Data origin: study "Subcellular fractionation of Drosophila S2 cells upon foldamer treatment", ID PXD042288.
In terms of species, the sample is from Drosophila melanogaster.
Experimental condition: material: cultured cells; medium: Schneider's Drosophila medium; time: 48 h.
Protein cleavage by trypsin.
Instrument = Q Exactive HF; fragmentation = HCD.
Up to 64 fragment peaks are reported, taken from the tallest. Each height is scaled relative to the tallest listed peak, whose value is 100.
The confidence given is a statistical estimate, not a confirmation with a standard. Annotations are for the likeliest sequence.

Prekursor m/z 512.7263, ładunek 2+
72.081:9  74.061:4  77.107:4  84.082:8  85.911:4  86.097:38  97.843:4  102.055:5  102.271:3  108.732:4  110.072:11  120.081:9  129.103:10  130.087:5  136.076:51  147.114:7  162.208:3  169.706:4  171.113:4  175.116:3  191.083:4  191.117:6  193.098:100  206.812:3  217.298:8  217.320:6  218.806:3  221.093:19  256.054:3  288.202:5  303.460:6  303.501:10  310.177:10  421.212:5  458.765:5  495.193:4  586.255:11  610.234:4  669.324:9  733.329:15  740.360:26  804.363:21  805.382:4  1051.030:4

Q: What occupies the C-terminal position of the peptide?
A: Lysine, written K.

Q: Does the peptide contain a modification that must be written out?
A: Yes; oxidation on M5.

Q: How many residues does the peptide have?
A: 8 residues in total.

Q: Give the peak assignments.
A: {"y1 +K": 147.114, "y2 +Y": 310.177, "y4 +M[Oxidation]E": 586.255, "y5 +F": 733.329, "y6 +A": 804.363, "b2 +GY": 221.093, "y1-H2O": 129.103, "y1-NH3": 130.087, "y3-H2O": 421.212, "y5-CH4SO": 669.324, "y6-CH4SO": 740.360, "a2": 193.098, "internal-AFM[Oxidation]E": 495.193, "imm. K-NH3": 84.082, "imm. E": 102.055, "imm. F": 120.081, "imm. Y": 136.076}

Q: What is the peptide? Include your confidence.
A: GYAFM[Oxidation]EYK, near certain, 99%

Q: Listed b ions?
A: b2.

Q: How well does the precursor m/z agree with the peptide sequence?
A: Since the calculated m/z is 512.7259, the error works out to +0.9 ppm.